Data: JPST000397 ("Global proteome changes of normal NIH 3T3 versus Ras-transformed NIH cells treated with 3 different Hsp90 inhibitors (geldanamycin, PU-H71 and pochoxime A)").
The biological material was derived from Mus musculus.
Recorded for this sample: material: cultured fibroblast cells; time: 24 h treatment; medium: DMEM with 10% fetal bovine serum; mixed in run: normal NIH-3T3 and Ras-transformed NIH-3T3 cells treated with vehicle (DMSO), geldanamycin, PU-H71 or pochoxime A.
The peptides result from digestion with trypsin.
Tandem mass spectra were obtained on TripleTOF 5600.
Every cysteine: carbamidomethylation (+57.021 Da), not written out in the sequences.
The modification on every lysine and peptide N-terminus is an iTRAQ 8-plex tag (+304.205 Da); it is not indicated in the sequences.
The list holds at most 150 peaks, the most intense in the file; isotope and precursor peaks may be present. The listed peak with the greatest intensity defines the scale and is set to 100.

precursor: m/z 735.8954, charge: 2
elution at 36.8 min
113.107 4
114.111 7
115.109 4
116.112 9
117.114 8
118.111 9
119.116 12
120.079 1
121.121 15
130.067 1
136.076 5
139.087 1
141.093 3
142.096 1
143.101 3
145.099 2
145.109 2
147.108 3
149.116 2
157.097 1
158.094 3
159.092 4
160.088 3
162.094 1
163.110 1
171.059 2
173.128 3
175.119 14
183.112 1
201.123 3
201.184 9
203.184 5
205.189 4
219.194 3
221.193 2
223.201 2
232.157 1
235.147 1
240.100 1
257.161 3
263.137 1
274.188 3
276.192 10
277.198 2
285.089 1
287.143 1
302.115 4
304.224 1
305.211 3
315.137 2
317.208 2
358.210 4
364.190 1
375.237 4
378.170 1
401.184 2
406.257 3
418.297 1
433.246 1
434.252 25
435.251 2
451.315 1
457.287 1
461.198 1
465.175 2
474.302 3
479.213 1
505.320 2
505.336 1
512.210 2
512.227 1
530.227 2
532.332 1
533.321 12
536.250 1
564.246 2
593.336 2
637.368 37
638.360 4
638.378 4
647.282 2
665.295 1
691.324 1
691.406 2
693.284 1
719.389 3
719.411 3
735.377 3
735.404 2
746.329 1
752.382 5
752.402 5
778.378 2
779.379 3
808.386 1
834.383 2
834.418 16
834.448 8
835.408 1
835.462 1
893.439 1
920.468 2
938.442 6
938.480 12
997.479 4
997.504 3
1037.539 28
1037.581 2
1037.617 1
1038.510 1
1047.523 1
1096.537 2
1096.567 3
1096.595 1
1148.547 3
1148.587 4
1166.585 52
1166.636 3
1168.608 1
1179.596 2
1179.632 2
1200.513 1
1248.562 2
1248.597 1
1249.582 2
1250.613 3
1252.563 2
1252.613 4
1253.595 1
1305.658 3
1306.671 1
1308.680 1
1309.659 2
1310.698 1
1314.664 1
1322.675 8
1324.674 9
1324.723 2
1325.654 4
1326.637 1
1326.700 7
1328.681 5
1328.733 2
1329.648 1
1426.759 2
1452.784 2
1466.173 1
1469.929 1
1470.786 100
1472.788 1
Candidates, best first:
1. EVWDYVTVR (99%)
Monoisotopic mass: 1469.7821 Da | Bonds covered: 8 of 8 | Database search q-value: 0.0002 | Order not fixed by the main ion series: none
Annotation: 113.11 = reporter, 114.11 = reporter, 115.11 = reporter, 116.11 = reporter, 117.11 = reporter, 118.11 = reporter, 119.12 = reporter, 121.12 = reporter, 136.08 = imm. Y, 158.09 = y1-NH3, 159.09 = imm. W, 175.12 = y1, 257.16 = y2-NH3, 274.19 = y2, 305.21 = tag ion, 358.21 = y3-NH3, 364.19 = int YVT, 375.24 = y3, 378.17 = int DYV, 401.18 = int VWD, 406.26 = a1, 434.25 = b1, 435.25 = b1 13C, 465.18 = int WDY, 474.30 = y4, 479.21 = int DYVT, 505.32 = a2, 533.32 = b2, 564.25 = int VWDY, 637.37 = y5, 691.41 = a3, 719.41 = b3, 752.40 = y6, 834.42 = b4, 920.47 = y7-H2O, 938.48 = y7, 997.50 = b5, 1037.54 = y8, 1096.57 = b6, 1179.60 = b7-H2O, 1470.79 = parent